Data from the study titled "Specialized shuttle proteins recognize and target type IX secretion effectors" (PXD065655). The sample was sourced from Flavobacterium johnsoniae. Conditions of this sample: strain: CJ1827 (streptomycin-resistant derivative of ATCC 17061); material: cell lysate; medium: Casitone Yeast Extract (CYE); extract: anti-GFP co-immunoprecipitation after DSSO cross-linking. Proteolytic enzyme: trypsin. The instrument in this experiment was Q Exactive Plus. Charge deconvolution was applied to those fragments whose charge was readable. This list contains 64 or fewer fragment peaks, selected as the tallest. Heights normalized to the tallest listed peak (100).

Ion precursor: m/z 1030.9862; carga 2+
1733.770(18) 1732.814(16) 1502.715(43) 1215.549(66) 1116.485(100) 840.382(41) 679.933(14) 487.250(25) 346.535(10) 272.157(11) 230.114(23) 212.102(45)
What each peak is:
- y7, 840.38
- y9 +FE, 1116.49
- y10 +V, 1215.55
- y13 +SSL, 1502.72
- y15 +TE, 1732.81
- b3 +ASA, 230.11
- b3-H2O, 212.10
Best hit: ASAVTESSLVFENYTEDAK (high, 90%)
Modified residues: none
Molecular formula: C89H137N21O35
Precursor mass error: -0.4 ppm
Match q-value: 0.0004
Protein match: Serine aminopeptidase S33 domain-containing protein (SAMN05444388_101195, A0A1M5G022)
Location: 106-124